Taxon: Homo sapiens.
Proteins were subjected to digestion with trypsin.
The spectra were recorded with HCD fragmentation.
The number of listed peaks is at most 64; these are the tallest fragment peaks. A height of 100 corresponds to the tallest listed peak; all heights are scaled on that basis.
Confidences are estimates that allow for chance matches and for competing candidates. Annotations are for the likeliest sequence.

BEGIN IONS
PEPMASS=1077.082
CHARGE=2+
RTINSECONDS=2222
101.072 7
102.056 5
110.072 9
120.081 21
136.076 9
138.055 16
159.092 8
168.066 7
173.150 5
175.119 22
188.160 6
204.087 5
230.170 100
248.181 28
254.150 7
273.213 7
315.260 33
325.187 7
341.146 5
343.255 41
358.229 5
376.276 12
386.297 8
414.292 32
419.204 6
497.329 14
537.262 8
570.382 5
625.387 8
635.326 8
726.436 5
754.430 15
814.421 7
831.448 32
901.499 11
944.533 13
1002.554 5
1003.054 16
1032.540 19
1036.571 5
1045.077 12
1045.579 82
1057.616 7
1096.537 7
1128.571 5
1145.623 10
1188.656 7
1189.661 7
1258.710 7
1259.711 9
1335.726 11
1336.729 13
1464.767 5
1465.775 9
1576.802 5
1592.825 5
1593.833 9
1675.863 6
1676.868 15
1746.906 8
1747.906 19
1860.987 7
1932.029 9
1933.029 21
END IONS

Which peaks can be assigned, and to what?
y1 = 175.119 | y6 = 635.326 | y8 = 831.448 | y9 = 944.533 | y10 = 1057.616 | y11 = 1188.656 | y12 = 1335.726 | y13 = 1464.767 | y14 = 1592.825 | b1 = 343.255 | b2 = 414.292 | b7 = 1096.537 | y3-NH3 = 419.204 | y8-NH3 = 814.421 | y15-CH4SO = 1675.863 | y16-CH4SO = 1746.906 | b3-CH4SO = 497.329 | b4-CH4SO = 625.387 | b5-CH4SO = 754.430 | b6-CH4SO = 901.499 | b7-CH4SO = 1032.540 | b8-CH4SO = 1145.623 | b9-CH4SO = 1258.710 | a1 = 315.260 | a2 = 386.297 | precursor-CH4SO(2+) = 1045.077 | internal PVG = 254.150 | internal PVGA = 325.187 | Imm-Q = 101.072 | Imm-E = 102.056 | Imm-F = 120.081 | whole tag = 230.170 | y11 iso1 = 1189.661 | b9-CH4SO iso1 = 1259.711 | y12 iso1 = 1336.729

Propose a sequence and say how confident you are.
[TMT6plex]-LAM[Oxidation]QEFMILPVGAANFR - 99%

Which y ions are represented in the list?
y1, y6, y8, y9, y10, y11, y12, y13 and y14.

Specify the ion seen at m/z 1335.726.
The peak at m/z 1335.726 comes from y12, that is, the last 12 residues (FMILPVGAANFR), charge 1+.